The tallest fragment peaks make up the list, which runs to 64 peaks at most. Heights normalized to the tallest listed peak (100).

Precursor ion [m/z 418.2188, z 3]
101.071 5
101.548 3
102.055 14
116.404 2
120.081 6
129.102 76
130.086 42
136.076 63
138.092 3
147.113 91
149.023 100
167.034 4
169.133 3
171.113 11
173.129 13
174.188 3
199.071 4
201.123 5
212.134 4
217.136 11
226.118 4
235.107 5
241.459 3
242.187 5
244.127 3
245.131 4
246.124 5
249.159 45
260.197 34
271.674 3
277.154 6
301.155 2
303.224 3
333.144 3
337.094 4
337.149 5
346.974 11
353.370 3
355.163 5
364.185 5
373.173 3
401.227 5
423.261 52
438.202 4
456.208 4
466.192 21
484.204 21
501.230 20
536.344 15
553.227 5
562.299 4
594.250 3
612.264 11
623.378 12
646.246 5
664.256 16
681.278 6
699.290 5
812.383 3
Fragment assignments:
ion	m/z
y1 +K	147.11
y2 +I	260.20
y3 +Y	423.26
y3^2	212.13
y4 +I	536.34
y5 +S	623.38
y9^2	562.30
b3 +EDK	373.17
y1-18	129.10
y1-17	130.09
y2-18	242.19
b3-18	355.16
b4-18	484.20
b5-18	612.26
b6-18	699.29
b7-18	812.38
a1	102.06
int. SI-28	173.13
int. SI	201.12
int. DK	244.13
int. IY-28	249.16
int. IY	277.15
int. SIY	364.19
int. DKEQ	501.23
imm Q	101.07
imm Y	136.08
Top hit: EDKEQSIYIK [99%]
Elemental formula: C55H89N13O20
Mass error: -0.1 ppm
Protein: ABC-type transport system, sugar-family extracellular solute-binding protein (CD630_25500, Q182N7)

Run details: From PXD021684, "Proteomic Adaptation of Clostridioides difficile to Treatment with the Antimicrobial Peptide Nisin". The sample is from Clostridioides difficile 630. Sonication lysis, membrane enrichment by ultracentrifugation with high-salt/carbonate washes, cytosolic supernatant; SDS-PAGE, lanes cut into slices, in-gel trypsin digestion; nanoLC C18 80 min gradient; cytosol on LTQ Orbitrap XL top5, membrane on Q Exactive top10. Conditions of this sample: strain: 630Δerm; genotype: wild type; material: cells; medium: brain heart infusion; treatment: none (control, before nisin); time: 0 min; extract: membrane fraction; method: Q Exactive, top10 DDA. The protease used was trypsin. The experiment used HCD for fragmentation.